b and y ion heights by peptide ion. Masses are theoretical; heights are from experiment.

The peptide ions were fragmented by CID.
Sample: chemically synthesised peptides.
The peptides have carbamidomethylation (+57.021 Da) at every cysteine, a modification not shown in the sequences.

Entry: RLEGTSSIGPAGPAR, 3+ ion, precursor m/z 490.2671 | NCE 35
284.6637 47 y6^2
313.1745 44 y7^2
343.2088 9 y3
366.1878 2 b7^2
369.7165 4 y8^2
399.2350 2 b3
400.2303 23 y4
422.7298 21 b8^2
451.2405 100 b9^2
456.2565 1 b4
456.7485 1 y10^2
471.2674 7 y5
499.7669 1 b10^2
535.2855 32 b11^2
557.3042 1 b5
563.7962 9 b12^2
568.3202 59 y6
625.3416 40 y7
644.3362 1 b6
731.3682 10 b7
738.4257 1 y8
844.4523 18 b8
901.4738 16 b9

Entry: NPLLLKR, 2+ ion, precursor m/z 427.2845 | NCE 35
175.1190 19 y1
212.1030 12 b2
303.2139 12 y2
321.7367 22 y5^2
325.1870 26 b3
340.2287 5 b6^2
370.2631 100 y6^2
416.2980 40 y3
438.2711 15 b4
529.3820 57 y4
551.3552 6 b5
642.4661 18 y5
679.4501 3 b6
739.5189 7 y6

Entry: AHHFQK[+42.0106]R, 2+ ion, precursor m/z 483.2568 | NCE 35
175.1190 7 y1
209.1033 48 b2
247.1190 6 b4^2
310.6794 1 y4^2
345.2245 5 y2
346.1622 12 b3
379.2088 73 y5^2
396.2010 2 b6^2
447.7383 12 y6^2
473.2831 38 y3
493.2306 4 b4
620.3515 39 y4
621.2892 14 b5
757.4104 100 y5
791.3947 6 b6

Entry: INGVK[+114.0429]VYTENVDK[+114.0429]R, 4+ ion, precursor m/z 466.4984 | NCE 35
175.1190 3 y1
209.1321 8 y2^2
211.1223 3 y4^3
228.1343 18 b2
249.1366 1 y5^3
266.6455 5 y3^2
285.1557 5 b3
313.6847 14 b5^2
316.1797 4 y4^2
325.8333 4 y7^3
363.2189 12 b6^2
373.2012 7 y5^2
380.1878 36 y8^3
384.2242 16 b4
413.2106 11 y9^3
417.2568 25 y2
437.7225 23 y6^2
444.7505 36 b7^2
488.2463 72 y7^2
493.9232 29 y10^3
495.2744 4 b8^2
526.9460 6 y11^3
532.2838 24 y3
545.9531 60 y12^3
559.7957 3 b9^2
563.6249 2 b13^3
569.7780 100 y8^2
583.9675 42 y13^3
616.8171 8 b10^2
619.3122 41 y9^2
626.3621 10 b5
631.3522 6 y4
723.8648 4 b12^2
725.4304 9 b6
740.3812 5 y10^2
745.3951 7 y5
789.9153 1 y11^2
818.4261 1 y12^2
874.4377 1 y6

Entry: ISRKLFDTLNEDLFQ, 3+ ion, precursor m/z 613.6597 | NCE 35
294.1448 12 y2
659.3617 5 b11^2
716.8752 4 b12^2
765.3414 5 y6
773.4172 34 b13^2
846.9514 100 b14^2

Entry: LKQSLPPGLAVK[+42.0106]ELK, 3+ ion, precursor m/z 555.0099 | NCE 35
242.1863 2 b2
260.1969 3 y2
329.7103 3 y5^2
334.2105 3 b6^2
365.2289 8 y6^2
382.7369 2 b7^2
389.2395 3 y3
411.2476 2 b8^2
421.7709 5 y7^2
450.2816 1 y8^2
457.2769 10 b4
467.7896 15 b9^2
498.8080 4 y9^2
503.3082 10 b10^2
547.3344 100 y10^2
559.3450 3 y4
570.3610 34 b5
603.8765 1 y11^2
637.8952 3 b12^2
658.4134 21 y5
667.4138 2 b6
702.4165 7 b13^2
711.4218 6 y13^2
729.4505 21 y6
758.9585 8 b14^2
775.4692 1 y14^2
821.4880 3 b8
842.5346 2 y7
899.5560 4 y8
934.5720 4 b9
996.6088 7 y9
1005.6091 2 b10

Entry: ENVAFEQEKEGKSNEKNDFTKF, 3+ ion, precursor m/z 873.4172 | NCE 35
294.1812 4 y2
343.1612 2 b3
395.2289 4 y3
414.1983 2 b4
542.2973 11 y4
561.2667 1 b5
571.7775 1 y9^2
615.2935 9 y10^2
657.3243 4 y5
679.3409 2 y11^2
690.3093 4 b6
695.3359 1 b12^2
707.8517 19 y12^2
738.8519 1 b13^2
771.3672 6 y6
772.3730 9 y13^2
795.8734 2 b14^2
818.3679 100 b7
836.4205 18 y14^2
860.3947 1 b15^2
899.4622 8 y7
900.9418 9 y15^2
924.4421 8 b16^2
947.4105 10 b8
964.9711 9 y16^2
1028.5048 2 y8
1029.4923 51 y17^2
1038.9771 27 b18^2
1103.0266 62 y18^2
1112.5112 12 b19^2
1138.5452 80 y19^2
1142.5476 6 y9
1163.0352 31 b20^2
1188.0793 14 y20^2
1204.5481 5 b10
1229.5797 8 y10
1245.1008 1 y21^2
1261.5696 1 b11
1389.6644 1 b12
1414.6962 1 y12

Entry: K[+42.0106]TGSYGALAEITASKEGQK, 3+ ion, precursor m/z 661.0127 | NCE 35
272.1605 6 b2
332.1928 2 y3
416.2140 1 b4
446.2322 2 b9^2
461.2354 2 y4
481.2693 2 y9^2
510.7535 1 b10^2
581.3091 1 y11^2
589.3304 1 y5
637.8512 2 y12^2
676.3624 3 y6
701.8804 10 y14^2
707.3359 2 b7
747.3995 4 y7
783.4121 11 y15^2
820.4199 1 b8
825.4227 1 b16^2
826.9282 5 y16^2
848.4472 7 y8
855.4388 100 y17^2
891.4570 1 b9
905.9627 20 y18^2
917.9627 2 b18^2
961.5313 2 y9
1020.4996 2 b10
1090.5739 2 y10
1161.6110 1 y11

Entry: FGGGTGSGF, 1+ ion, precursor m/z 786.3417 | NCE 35
310.1397 7 y3
319.1401 3 b4
367.1612 10 y4
420.1878 43 b5
468.2089 50 y5
477.2092 20 b6
525.2303 40 y6
564.2413 83 b7
582.2518 100 y7
621.2627 50 b8
639.2733 43 y8

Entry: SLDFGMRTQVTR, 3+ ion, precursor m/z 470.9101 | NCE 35
201.1234 8 b2
316.1503 4 b3
375.2350 2 y3
380.7249 2 y6^2
404.1945 2 b7^2
446.2451 3 y7^2
454.7184 4 b8^2
463.2187 1 b4
548.2900 15 y9^2
568.2819 2 b10^2
604.3413 2 y5
605.8035 100 y10^2

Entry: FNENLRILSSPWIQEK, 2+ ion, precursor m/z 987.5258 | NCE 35
404.2140 11 y3
505.2041 1 b4
517.2980 18 y4
618.2882 3 b5
636.3408 3 b11^2
703.3774 5 y5
729.3804 7 b12^2
735.4274 3 y12^2
774.3893 17 b6
785.9225 6 b13^2
792.4489 17 y13^2
800.4301 74 y6
849.9517 7 b14^2
856.9702 13 y14^2
887.4622 42 y7
913.9916 5 y15^2
914.4730 15 b15^2
974.4942 30 y8
1000.5574 50 b8
1087.5782 50 y9
1174.6215 100 b10
1200.6624 13 y10
1271.6743 1 b11
1356.7634 7 y11
1457.7535 32 b12
1469.8475 2 y12
1570.8376 64 b13
1583.8904 1 y13
1698.8962 22 b14
1827.9388 10 b15